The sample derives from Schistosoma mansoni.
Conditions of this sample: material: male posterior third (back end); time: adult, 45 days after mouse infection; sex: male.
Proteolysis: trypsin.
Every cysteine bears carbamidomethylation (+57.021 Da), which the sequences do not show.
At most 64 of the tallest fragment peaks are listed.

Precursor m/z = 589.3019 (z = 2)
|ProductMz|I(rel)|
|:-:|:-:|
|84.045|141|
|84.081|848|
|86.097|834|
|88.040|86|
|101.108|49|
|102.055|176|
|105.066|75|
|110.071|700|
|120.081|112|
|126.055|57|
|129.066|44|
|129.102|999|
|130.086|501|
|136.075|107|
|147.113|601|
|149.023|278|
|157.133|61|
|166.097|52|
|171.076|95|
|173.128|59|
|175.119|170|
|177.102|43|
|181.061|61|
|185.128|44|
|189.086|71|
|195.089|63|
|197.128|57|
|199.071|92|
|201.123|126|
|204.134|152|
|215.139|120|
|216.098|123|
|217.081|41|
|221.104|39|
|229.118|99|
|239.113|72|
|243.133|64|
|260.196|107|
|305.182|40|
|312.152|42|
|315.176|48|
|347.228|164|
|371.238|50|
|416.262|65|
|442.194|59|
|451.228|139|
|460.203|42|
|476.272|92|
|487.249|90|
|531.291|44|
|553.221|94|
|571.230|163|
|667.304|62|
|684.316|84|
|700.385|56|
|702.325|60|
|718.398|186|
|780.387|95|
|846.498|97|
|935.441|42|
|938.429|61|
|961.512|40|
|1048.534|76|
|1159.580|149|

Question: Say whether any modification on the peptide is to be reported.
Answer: None to report.

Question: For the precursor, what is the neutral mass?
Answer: From (m/z − 1.00728) × 2 we get 1176.589 Da.

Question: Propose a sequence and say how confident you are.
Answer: ESDKEIESLK (confidence 0.99)

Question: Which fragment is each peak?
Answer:
ion	m/z
imm E-18	84.045
imm K-17	84.081
imm L/I	86.097
imm D	88.040
imm K	101.108
a1	102.055
y1-18	129.102
y1-17	130.086
y1	147.113
a2	189.086
b2-18	199.071
b2	217.081
y2	260.196
y3	347.228
b4-18	442.194
b4	460.203
y4	476.272
b5-18	571.230
b6-18	684.316
y6-18	700.385
b6	702.325
y6	718.398
y7	846.498
y8	961.512

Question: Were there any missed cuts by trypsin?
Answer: 1, after K4.

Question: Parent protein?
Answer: GrpE protein homolog (A0A3Q0KGT2), residues 55 to 64.

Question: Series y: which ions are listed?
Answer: y1, y2, y3, y4, y6, y7 and y8.

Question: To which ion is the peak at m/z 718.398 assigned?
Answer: The m/z 718.398 peak is y6, meaning the last 6 residues (EIESLK), charge 1+.